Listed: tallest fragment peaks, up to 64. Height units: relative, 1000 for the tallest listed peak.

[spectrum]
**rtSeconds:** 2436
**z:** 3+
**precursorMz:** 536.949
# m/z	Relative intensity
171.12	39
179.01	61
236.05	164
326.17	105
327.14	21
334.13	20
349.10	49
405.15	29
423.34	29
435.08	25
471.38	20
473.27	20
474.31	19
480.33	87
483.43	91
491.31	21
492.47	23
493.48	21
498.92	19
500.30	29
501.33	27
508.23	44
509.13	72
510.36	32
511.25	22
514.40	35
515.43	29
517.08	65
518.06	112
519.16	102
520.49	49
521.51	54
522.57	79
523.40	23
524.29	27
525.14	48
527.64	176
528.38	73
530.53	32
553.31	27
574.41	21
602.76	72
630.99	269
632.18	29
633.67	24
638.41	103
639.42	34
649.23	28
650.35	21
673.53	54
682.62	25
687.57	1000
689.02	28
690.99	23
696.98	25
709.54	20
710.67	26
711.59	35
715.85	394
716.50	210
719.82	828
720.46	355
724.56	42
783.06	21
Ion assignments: 171.12 is b2, 179.01 is y1, 236.05 is y2, 334.13 is b3, 349.10 is y3, 405.15 is b4, 480.33 is y13+++, 518.06 is y9++, 630.99 is b12++, 638.41 is y12++, 687.57 is b13++, 715.85 is b14++, 719.82 is y13++
Proposed peptide: AVYAVAHGLHQLLGC[+57.0215]
ID confidence: 99%
PTMs: carbamidomethylation on C15 | Backbone bonds with an ion: 7 of 14 | Neutral mass: 1607.825 Da | Specificity: one end was not made by the enzyme

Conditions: Experimental condition: run type: standard; material: synthetic tryptic peptide pool. Run on Orbitrap Fusion ETD, fragmented with CID. Fragment masses are of low resolution, good to about 0.5 m/z. The peptides are synthetic standards.